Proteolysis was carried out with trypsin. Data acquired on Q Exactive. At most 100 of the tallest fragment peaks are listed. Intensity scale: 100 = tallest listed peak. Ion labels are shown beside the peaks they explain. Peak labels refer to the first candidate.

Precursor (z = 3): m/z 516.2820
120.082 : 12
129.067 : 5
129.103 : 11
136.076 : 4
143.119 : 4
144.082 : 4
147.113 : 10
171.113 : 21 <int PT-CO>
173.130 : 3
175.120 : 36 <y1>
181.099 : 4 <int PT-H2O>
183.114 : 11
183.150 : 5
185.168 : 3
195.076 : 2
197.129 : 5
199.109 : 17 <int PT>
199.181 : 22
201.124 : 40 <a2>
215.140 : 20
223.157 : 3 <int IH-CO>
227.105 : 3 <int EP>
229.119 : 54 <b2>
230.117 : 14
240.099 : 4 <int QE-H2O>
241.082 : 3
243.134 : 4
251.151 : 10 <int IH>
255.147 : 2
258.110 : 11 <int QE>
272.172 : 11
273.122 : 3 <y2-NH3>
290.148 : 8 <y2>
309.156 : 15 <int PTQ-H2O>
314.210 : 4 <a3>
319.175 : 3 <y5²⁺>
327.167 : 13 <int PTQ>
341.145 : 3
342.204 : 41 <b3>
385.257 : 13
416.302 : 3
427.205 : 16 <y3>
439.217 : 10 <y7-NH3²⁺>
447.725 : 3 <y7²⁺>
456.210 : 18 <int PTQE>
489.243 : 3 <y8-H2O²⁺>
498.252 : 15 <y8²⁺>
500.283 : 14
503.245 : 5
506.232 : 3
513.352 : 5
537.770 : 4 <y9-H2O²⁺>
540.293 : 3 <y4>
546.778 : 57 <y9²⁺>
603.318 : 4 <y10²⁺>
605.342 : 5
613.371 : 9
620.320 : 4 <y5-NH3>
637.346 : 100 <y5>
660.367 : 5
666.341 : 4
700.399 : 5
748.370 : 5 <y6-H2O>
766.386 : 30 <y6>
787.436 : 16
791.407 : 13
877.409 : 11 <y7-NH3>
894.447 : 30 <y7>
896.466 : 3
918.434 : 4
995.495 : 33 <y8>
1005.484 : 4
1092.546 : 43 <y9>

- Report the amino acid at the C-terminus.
  R (arginine).

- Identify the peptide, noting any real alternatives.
  IDIIPTQEPIHDR [almost certain, 99%]